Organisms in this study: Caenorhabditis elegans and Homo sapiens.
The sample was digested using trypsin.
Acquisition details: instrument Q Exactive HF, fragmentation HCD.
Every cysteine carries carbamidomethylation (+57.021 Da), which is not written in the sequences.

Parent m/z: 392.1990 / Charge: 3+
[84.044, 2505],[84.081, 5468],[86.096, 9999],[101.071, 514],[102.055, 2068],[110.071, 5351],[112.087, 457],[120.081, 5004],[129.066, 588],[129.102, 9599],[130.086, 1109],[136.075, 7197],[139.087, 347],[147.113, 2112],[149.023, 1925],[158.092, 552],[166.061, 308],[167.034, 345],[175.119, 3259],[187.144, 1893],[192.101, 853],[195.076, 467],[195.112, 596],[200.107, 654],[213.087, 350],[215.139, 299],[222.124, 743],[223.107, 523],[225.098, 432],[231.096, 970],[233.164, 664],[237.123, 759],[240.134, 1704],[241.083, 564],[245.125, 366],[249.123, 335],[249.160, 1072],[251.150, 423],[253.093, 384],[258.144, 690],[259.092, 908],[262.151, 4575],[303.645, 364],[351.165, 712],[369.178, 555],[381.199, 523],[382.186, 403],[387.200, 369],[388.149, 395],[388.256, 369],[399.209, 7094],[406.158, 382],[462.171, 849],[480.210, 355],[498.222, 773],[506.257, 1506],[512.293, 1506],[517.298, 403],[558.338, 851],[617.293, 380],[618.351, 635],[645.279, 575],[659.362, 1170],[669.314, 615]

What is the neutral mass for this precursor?
1173.575 Da, from (m/z − 1.00728) × 3.

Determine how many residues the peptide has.
9 residues.

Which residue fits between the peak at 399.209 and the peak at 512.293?
The gap equals 113.084 and corresponds to leucine or isoleucine (L/I), which has a residue mass of 113.084.

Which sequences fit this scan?
EKEEFIHSR [very strong]

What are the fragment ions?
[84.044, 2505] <imm E-H2O>,[84.081, 5468] <imm K-NH3>,[86.096, 9999] <imm L/I>,[101.071, 514] <?>,[102.055, 2068] <a1>,[110.071, 5351] <imm H>,[112.087, 457] <imm R-NH3>,[120.081, 5004] <imm F>,[129.066, 588] <?>,[129.102, 9599] <?>,[130.086, 1109] <?>,[136.075, 7197] <?>,[139.087, 347] <?>,[147.113, 2112] <?>,[149.023, 1925] <?>,[158.092, 552] <y1-NH3>,[166.061, 308] <?>,[167.034, 345] <?>,[175.119, 3259] <y1>,[187.144, 1893] <?>,[192.101, 853] <?>,[195.076, 467] <?>,[195.112, 596] <?>,[200.107, 654] <y3^2+>,[213.087, 350] <?>,[215.139, 299] <?>,[222.124, 743] <?>,[223.107, 523] <?>,[225.098, 432] <HS internal>,[231.096, 970] <EE-CO internal>,[233.164, 664] <?>,[237.123, 759] <?>,[240.134, 1704] <b2-H2O>,[241.083, 564] <EE-H2O internal>,[245.125, 366] <y2-NH3>,[249.123, 335] <?>,[249.160, 1072] <?>,[251.150, 423] <IH internal>,[253.093, 384] <?>,[258.144, 690] <b2>,[259.092, 908] <EE internal>,[262.151, 4575] <y2>,[303.645, 364] <?>,[351.165, 712] <?>,[369.178, 555] <b3-H2O>,[381.199, 523] <y3-H2O>,[382.186, 403] <y3-NH3>,[387.200, 369] <?>,[388.149, 395] <EEF-H2O internal>,[388.256, 369] <?>,[399.209, 7094] <y3>,[406.158, 382] <EEF internal>,[462.171, 849] <?>,[480.210, 355] <?>,[498.222, 773] <b4-H2O>,[506.257, 1506] <?>,[512.293, 1506] <y4>,[517.298, 403] <?>,[558.338, 851] <?>,[617.293, 380] <?>,[618.351, 635] <?>,[645.279, 575] <?>,[659.362, 1170] <y5>,[669.314, 615] <?>